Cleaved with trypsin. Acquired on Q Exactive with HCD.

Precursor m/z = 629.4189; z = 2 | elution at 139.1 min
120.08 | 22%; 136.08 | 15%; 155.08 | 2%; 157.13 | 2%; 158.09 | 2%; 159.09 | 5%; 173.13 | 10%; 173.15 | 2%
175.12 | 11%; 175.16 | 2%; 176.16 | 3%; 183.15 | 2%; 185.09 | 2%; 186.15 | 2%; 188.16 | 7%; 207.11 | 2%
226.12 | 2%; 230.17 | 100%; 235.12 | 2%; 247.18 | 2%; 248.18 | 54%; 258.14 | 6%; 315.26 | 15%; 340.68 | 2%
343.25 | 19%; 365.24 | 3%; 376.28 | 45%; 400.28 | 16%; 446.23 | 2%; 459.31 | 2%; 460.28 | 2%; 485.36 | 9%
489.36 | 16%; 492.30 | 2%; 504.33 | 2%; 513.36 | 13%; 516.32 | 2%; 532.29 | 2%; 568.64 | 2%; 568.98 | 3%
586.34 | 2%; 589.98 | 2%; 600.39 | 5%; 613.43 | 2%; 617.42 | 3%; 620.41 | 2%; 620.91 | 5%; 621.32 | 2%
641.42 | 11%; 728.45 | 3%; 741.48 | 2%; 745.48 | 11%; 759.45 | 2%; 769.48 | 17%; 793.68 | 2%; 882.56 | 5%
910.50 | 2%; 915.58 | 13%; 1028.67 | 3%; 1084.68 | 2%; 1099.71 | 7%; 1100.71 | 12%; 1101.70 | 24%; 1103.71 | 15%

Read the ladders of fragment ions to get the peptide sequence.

The precursor appears at m/z 629.4189 with charge 2+; its neutral mass is 1256.823 Da.

The y-ion series, read from the C-terminus, with a start of 19.018 (water plus a proton):
y1 376.28: +357.26 = K(+229.16)
y2 489.36: +113.08 = L/I
y3 617.42: +128.06 = Q
y4 745.48: +128.06 = Q
y6 915.58: +170.10 = a mass that would fit A + V, or G + L/I
Delta mass, final y ion to intact peptide (MH+): 342.25 = L/I with the terminal +229.16

Reading the b ions from the N-terminus, with a proton (1.007) as the start:
b1 343.25: +342.24 = L/I with the terminal +229.16
b2 400.28: +57.03 = G
b3 513.36: +113.08 = L/I
b4 641.42: +128.06 = Q
b5 769.48: +128.06 = Q
b6 882.56: +113.08 = L/I
From the last b ion to the whole peptide (MH+ - H2O): 357.26 = K(+229.16)

Calculated mass 1256.822 Da; matched peptide [TMT6plex]-LGIQQLK[TMT6plex]. The masses do not tell L from I, so that choice is not read from the ladders.

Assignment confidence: very strong, 99%
Assigned peaks: y1 at 376.28, y2 at 489.36, y3 at 617.42, y4 at 745.48, y6 at 915.58, b1 at 343.25, b2 at 400.28, b3 at 513.36, b4 at 641.42, b5 at 769.48, b6 at 882.56, y3-NH3 at 600.39, y4-NH3 at 728.45, a1 at 315.26, a3 at 485.36, a4 at 613.43, a5 at 741.48, parent-H2O++ at 620.41, parent-NH3++ at 620.91, intact tag at 230.17